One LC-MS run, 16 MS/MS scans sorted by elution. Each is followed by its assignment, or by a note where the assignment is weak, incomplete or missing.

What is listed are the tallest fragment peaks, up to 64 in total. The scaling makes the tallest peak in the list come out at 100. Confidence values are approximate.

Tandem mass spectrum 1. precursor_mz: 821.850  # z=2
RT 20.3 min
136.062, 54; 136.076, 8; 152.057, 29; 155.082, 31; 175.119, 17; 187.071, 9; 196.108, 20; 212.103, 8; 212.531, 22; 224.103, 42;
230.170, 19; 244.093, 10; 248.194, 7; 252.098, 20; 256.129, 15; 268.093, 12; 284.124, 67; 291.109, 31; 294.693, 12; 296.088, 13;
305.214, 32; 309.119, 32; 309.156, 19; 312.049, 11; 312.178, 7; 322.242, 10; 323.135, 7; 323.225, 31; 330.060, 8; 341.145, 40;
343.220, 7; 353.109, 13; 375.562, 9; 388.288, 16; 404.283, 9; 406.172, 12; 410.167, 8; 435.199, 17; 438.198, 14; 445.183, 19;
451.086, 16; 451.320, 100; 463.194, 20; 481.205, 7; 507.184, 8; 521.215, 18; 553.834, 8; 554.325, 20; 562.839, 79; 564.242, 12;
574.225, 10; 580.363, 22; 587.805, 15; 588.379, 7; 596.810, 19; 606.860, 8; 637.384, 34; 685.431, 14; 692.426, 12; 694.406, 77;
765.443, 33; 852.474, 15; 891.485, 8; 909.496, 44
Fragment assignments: nothing assigned
Best candidate: unidentified

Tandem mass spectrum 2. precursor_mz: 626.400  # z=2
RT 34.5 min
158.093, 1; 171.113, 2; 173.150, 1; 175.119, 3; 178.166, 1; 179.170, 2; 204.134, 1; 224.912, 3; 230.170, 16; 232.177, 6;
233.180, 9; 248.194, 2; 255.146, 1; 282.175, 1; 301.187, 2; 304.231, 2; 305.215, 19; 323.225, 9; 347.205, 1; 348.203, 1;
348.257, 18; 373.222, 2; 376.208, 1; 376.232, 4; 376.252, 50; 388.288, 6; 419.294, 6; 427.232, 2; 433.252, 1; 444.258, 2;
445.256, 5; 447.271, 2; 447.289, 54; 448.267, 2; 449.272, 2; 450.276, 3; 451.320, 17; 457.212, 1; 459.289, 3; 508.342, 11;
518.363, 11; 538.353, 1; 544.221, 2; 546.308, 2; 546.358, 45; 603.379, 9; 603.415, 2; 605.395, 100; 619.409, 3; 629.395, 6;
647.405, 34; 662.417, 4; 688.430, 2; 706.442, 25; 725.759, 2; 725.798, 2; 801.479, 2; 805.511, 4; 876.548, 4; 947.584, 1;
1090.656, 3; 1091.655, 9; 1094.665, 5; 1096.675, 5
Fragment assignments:
* 451.320 = y1+ +K[TMTpro]
* 508.342 = y2+ +G
* 605.395 = y3+ +P
* 706.442 = y4+ +T
* 805.511 = y5+ +V
* 876.548 = y6+ +A
* 376.252 = b1+ +[TMTpro]-A
* 447.289 = b2+ +A
* 546.358 = b3+ +V
* 647.405 = b4+ +T
* 801.479 = b6+ +PG
* 688.430 = y4-H2O+
* 629.395 = b4-H2O+
* 348.257 = a1+
* 419.294 = a2+
* 518.363 = a3+
* 619.409 = a4+
* 171.113 = int(AV)
* 305.215 = cleaved tag
Best candidate: [TMTpro]-AAVTPGK[TMTpro]
Match confidence: good
Not ruled out: none

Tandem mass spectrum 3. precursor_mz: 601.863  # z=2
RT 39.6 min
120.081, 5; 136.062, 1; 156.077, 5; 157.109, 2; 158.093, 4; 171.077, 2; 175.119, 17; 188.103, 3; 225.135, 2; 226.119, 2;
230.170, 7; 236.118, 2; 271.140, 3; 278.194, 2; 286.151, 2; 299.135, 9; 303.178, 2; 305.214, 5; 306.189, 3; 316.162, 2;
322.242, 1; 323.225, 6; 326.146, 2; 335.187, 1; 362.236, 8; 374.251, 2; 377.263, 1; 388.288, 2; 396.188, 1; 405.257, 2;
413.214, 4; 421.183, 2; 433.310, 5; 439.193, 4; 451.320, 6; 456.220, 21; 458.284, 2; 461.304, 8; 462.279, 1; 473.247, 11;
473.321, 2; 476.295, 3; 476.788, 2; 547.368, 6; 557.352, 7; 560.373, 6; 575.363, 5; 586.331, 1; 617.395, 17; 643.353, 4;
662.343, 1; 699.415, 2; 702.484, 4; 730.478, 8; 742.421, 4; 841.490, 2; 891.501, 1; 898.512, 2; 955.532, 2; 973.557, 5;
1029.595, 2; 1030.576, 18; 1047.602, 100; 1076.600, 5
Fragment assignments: nothing assigned
Best candidate: unknown

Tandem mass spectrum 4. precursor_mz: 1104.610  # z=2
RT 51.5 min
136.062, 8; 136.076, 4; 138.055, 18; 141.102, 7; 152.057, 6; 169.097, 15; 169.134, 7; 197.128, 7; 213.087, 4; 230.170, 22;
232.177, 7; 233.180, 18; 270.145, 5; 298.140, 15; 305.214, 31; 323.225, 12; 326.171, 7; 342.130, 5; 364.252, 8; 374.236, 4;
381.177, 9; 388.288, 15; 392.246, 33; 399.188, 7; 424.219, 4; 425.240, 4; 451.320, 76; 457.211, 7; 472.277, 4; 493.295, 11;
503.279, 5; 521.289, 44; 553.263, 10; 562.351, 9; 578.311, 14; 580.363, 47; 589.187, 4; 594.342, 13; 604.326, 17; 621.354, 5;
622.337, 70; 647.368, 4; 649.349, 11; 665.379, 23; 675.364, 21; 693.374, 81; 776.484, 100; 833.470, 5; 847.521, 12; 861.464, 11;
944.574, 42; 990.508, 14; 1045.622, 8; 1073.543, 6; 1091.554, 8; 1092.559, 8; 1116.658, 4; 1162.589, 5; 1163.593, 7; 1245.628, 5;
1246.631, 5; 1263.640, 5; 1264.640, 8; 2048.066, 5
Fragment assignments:
* 451.320 = y1+ +K[TMTpro]
* 1163.593 = y6+
* 1264.640 = y7+ +T
* 392.246 = b1+ +[TMTpro]-S
* 847.521 = b5+
* 944.574 = b6+ +P
* 1045.622 = b7+ +T
* 1246.631 = y7-H2O+
* 364.252 = a1+
* 305.214 = cleaved tag
Best candidate: [TMTpro]-SVRSIPTS[Phospho]NQFRK[TMTpro]
Match confidence: speculative
Not ruled out: none

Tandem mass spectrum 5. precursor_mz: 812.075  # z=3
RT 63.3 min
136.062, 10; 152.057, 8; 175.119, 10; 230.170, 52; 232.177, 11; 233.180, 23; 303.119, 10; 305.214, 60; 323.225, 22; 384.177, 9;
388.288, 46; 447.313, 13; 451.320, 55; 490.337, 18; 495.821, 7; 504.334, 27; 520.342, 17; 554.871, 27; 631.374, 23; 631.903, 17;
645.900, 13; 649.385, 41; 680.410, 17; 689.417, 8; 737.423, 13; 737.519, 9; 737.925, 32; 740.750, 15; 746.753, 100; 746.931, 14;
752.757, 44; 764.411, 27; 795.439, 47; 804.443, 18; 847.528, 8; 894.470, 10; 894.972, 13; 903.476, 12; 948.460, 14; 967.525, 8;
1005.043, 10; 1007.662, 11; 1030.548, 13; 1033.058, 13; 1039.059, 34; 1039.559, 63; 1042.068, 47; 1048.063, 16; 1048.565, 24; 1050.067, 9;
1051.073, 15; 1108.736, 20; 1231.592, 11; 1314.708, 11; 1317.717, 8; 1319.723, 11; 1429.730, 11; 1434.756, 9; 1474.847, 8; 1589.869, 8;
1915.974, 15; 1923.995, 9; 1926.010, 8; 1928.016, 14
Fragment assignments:
* 451.320 = y1+ +K[TMTpro]
* 737.519 = b1+ +[TMTpro]-K[TMTpro]
* 447.313 = b2++ +R
* 1007.662 = b3+ +N
* 504.334 = b3++
* 645.900 = b5++ +PW
* 520.342 = y2-H3PO4+
* 649.385 = y3-H3PO4+
* 764.411 = y4-H3PO4+
* 495.821 = b3-NH3++
* 680.410 = b6-H3PO4++
* 1474.847 = b7-H3PO4+
* 737.925 = b7-H3PO4++
* 1589.869 = b8-H3PO4+
* 795.439 = b8-H3PO4++
* 305.214 = cleaved tag
Best candidate: [TMTpro]-K[TMTpro]RNPWS[Phospho]DDES[Phospho]K[TMTpro]
Match confidence: firm
Not ruled out: none

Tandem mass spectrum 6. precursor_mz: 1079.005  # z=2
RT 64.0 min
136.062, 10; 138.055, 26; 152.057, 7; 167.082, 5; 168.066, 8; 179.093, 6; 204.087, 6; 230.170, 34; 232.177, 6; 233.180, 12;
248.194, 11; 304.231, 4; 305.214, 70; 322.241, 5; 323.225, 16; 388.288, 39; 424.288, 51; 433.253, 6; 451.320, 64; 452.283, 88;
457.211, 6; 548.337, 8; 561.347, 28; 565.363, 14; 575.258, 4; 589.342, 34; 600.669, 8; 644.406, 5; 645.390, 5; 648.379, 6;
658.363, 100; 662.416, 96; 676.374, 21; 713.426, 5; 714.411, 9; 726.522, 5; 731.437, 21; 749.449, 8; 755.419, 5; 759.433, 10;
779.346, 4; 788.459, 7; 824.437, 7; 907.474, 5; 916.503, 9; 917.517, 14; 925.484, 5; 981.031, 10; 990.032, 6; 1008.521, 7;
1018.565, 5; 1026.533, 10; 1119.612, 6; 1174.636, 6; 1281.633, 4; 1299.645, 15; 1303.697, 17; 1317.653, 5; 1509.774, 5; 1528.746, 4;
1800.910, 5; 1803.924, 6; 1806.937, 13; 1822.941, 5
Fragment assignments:
* 451.320 = y1+ +K[TMTpro]
* 565.363 = y2+ +N
* 662.416 = y3+ +P
* 452.283 = b1+ +[TMTpro]-F
* 589.342 = b2+ +H
* 548.337 = y2-NH3+
* 644.406 = y3-H2O+
* 645.390 = y3-NH3+
* 731.437 = y4-H3PO4+
* 917.517 = y5-H3PO4+
* 1018.565 = y6-H3PO4+
* 1119.612 = y7-H3PO4+
* 1303.697 = y9-H3PO4+
* 658.363 = b3-H3PO4+
* 755.419 = b4-H3PO4+
* 424.288 = a1+
* 561.347 = a2+
* 305.214 = cleaved tag
Best candidate: [TMTpro]-FHS[Phospho]PSTTWS[Phospho]PNK[TMTpro]
Match confidence: good
Not ruled out: [TMTpro]-FHSPS[Phospho]TTWS[Phospho]PNK[TMTpro], speculative

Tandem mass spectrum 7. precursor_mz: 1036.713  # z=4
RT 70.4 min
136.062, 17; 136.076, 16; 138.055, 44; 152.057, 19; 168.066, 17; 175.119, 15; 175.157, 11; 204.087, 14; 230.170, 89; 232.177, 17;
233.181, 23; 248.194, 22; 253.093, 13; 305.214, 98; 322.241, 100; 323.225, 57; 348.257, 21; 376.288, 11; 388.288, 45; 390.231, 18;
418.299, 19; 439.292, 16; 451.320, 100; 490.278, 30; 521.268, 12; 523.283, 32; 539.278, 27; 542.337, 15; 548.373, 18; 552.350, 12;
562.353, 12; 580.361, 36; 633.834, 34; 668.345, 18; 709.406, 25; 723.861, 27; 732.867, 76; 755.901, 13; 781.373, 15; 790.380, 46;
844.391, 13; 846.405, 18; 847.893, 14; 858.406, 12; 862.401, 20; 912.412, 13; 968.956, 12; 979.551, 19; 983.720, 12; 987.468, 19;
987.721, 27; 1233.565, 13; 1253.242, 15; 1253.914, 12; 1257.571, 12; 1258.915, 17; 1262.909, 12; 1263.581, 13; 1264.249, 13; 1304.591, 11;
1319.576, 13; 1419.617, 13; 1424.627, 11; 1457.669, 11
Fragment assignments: nothing assigned
Best candidate: no confident match

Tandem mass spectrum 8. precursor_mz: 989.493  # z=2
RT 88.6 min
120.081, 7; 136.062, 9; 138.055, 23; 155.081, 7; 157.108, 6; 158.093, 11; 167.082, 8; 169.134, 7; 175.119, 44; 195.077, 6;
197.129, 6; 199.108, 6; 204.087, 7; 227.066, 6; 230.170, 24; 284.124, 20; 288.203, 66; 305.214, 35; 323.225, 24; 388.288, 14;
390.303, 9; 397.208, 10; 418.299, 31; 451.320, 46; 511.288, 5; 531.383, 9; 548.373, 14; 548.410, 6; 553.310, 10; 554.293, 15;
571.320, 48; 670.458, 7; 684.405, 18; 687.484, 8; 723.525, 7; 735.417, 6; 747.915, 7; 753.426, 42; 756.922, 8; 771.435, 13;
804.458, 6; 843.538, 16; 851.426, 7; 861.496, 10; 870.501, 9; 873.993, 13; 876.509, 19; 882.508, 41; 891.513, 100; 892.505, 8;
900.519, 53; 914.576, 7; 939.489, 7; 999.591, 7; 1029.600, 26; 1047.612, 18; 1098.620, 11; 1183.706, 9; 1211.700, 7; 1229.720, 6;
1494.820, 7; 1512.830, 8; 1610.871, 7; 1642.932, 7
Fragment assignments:
* 175.119 = y1+ +R
* 288.203 = y2+ +L
* 571.320 = y5+ +PGE
* 684.405 = y6+ +L
* 418.299 = b1+ +[TMTpro]-L
* 531.383 = b2+ +L
* 687.484 = b3+ +R
* 157.108 = y1-H2O+
* 158.093 = y1-NH3+
* 553.310 = y5-H2O+
* 554.293 = y5-NH3+
* 753.426 = y7-H3PO4+
* 939.489 = y9-H3PO4+
* 670.458 = b3-NH3+
* 843.538 = b5-H3PO4+
* 914.576 = b6-H3PO4+
* 1029.600 = b7-H3PO4+
* 390.303 = a1+
* 284.124 = int(PGE)
* 397.208 = int(LPGE)
* 305.214 = cleaved tag
Best candidate: [TMTpro]-LLRSS[Phospho]ADS[Phospho]LPGELR
Match confidence: fair
Not ruled out: [TMTpro]-LLRS[Phospho]SADS[Phospho]LPGELR, speculative

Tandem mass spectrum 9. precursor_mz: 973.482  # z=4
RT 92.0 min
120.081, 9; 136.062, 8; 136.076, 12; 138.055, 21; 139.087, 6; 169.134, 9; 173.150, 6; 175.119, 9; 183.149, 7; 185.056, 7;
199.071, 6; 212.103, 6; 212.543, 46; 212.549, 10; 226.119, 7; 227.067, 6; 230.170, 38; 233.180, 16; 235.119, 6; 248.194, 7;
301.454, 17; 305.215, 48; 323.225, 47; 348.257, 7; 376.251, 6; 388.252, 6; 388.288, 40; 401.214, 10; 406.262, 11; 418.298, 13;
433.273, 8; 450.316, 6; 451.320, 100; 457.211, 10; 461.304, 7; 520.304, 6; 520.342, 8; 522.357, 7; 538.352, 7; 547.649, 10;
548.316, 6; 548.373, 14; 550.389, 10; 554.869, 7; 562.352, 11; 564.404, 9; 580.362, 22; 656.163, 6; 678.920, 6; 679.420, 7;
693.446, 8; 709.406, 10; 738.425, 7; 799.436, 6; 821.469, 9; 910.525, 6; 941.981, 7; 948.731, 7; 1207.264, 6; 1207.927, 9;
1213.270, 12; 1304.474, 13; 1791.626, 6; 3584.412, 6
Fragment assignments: nothing assigned
Best candidate: no confident match

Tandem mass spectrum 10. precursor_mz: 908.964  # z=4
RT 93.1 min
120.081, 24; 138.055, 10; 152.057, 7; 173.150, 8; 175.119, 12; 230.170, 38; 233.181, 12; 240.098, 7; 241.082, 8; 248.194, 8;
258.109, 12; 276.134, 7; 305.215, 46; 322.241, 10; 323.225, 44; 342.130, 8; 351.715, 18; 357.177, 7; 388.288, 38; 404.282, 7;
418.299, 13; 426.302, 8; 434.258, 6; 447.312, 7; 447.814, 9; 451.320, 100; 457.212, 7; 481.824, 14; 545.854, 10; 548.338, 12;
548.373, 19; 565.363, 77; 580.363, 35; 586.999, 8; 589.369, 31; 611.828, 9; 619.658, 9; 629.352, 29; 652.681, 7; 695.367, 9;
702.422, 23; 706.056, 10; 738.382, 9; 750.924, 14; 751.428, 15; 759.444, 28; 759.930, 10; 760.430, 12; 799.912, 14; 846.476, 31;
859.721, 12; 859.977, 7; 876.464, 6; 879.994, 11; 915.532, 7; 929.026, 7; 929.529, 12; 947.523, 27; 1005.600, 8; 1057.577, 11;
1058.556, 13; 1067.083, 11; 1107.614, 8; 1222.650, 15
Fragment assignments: nothing assigned
Best candidate: not identified

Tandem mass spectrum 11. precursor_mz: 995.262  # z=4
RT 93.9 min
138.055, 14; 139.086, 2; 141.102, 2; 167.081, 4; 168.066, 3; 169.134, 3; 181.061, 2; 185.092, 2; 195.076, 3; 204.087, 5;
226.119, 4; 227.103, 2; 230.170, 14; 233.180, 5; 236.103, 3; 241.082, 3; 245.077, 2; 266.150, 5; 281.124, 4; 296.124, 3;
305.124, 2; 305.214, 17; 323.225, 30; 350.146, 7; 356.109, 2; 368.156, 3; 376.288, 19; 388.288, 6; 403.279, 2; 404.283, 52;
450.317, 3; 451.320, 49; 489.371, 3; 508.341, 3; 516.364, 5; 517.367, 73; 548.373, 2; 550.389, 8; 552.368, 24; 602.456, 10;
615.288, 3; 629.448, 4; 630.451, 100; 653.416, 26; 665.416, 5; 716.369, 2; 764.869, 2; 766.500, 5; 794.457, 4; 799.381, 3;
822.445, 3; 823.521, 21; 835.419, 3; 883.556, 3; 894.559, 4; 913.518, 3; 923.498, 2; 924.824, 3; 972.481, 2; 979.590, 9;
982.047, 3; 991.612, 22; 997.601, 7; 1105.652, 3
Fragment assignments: nothing assigned
Best candidate: not identified

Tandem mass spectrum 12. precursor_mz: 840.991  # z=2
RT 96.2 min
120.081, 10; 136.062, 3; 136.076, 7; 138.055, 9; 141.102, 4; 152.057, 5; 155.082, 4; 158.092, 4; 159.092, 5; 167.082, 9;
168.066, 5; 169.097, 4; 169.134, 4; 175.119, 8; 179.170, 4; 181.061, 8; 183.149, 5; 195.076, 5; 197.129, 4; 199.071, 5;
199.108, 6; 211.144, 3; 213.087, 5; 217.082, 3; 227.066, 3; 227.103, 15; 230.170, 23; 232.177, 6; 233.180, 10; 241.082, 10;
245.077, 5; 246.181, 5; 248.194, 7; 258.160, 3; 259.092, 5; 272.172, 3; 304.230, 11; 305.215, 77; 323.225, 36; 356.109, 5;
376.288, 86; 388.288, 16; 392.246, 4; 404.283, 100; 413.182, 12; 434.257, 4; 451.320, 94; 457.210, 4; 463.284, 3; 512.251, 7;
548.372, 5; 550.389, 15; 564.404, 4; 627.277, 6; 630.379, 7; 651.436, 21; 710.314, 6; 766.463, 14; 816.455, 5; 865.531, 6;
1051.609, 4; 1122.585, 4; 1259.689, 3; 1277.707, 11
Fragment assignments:
* 451.320 = y1+ +K[TMTpro]
* 550.389 = y2+ +V
* 651.436 = y3+ +T
* 766.463 = y4+ +D
* 865.531 = y5+ +V
* 1051.609 = y6+ +W
* 1277.707 = y8+ +PE
* 404.283 = b1+ +[TMTpro]-V
* 630.379 = b3+ +PE
* 816.455 = b4+ +W
* 1259.689 = y8-H2O+
* 376.288 = a1+
* 199.071 = int(DT-H2O)
* 199.108 = int(PE-CO)
* 217.082 = int(DT)
* 227.103 = int(PE)
* 413.182 = int(PEW)
* 512.251 = int(PEWV)
* 627.277 = int(PEWVD)
* 159.092 = Imm-W
* 305.215 = cleaved tag
Best candidate: [TMTpro]-VPEWVDTVK[TMTpro]
Match confidence: fair
Not ruled out: none

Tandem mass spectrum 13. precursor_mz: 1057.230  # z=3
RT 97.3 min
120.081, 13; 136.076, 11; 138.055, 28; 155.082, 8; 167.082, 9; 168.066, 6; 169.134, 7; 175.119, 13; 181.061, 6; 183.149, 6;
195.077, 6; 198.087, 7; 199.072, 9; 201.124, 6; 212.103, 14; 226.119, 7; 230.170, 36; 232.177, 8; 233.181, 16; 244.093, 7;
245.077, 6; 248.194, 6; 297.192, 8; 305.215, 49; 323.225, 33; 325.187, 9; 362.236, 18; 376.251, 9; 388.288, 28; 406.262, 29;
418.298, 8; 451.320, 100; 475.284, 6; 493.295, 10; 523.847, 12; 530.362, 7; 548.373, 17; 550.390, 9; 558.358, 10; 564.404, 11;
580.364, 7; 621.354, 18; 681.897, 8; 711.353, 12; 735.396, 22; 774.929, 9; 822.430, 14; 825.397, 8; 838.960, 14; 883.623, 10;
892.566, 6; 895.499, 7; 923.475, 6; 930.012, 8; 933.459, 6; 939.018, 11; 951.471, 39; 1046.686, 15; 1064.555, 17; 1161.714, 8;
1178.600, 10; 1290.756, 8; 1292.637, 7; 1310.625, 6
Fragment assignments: nothing assigned
Best candidate: unidentified

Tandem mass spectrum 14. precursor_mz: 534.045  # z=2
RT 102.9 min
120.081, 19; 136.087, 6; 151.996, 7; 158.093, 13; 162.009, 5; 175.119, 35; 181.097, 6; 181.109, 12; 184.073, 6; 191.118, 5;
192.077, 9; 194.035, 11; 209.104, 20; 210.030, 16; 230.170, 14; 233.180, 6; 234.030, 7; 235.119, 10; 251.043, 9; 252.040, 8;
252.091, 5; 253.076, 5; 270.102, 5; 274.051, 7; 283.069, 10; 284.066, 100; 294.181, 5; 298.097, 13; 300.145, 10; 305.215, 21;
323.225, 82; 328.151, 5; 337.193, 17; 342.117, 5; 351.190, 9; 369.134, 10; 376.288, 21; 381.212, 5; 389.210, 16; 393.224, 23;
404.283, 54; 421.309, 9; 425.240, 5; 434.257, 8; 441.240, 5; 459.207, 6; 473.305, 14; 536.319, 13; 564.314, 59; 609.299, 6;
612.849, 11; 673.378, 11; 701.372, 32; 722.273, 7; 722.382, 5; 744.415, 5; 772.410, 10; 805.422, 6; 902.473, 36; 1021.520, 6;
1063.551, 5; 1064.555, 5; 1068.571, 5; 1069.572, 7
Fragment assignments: nothing assigned
Best candidate: unknown

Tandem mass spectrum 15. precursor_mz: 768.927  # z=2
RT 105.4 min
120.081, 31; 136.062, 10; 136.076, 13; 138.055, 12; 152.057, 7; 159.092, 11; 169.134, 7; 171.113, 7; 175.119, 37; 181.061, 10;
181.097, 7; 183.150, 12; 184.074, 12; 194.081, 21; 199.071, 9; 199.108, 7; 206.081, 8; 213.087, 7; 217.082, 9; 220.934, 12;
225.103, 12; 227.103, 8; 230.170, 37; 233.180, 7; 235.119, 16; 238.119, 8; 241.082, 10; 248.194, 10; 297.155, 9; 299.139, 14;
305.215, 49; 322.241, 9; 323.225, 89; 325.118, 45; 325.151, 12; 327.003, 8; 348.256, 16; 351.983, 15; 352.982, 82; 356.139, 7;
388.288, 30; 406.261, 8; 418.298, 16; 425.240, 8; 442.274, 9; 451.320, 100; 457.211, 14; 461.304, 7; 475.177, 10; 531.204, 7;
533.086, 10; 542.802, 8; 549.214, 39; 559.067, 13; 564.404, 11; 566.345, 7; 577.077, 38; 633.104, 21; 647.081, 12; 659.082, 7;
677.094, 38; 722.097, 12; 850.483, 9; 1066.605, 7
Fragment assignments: nothing assigned
Best candidate: unassigned

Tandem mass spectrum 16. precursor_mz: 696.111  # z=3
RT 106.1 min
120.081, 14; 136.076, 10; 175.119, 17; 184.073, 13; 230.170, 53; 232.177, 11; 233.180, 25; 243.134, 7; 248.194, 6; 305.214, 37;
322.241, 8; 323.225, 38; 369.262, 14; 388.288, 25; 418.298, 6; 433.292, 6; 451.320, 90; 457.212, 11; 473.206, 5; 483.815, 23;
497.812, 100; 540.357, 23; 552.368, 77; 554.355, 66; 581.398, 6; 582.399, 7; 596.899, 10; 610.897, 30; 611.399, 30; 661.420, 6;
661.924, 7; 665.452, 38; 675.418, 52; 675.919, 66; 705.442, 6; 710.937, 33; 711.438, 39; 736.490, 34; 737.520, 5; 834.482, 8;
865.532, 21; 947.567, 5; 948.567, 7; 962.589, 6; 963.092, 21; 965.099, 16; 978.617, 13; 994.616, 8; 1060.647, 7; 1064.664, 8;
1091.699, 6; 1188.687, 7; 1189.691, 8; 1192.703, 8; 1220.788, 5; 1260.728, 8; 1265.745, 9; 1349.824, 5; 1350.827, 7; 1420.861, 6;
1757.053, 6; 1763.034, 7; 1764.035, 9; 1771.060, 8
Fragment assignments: nothing assigned
Best candidate: no reliable match

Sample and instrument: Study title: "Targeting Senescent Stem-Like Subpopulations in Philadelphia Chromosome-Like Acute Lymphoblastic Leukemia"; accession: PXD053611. Organism(s): Mus musculus. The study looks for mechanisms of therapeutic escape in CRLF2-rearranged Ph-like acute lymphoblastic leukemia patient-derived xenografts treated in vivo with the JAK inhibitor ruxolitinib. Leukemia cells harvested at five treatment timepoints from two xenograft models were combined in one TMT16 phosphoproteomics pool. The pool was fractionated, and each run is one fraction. Sample details: run type: fraction series; material: leukemia cells from xenograft; health: CRLF2-rearranged Ph-like B-cell acute lymphoblastic leukemia; treatment: ruxolitinib in vivo; extract: TiO2 phosphopeptide enrichment; mixed channels: ruxolitinib 0, 3, 7, 28, 56 days in two xenograft models; fraction: 20. Digested with trypsin. Spectra from Q Exactive HF, fragmentation method HCD.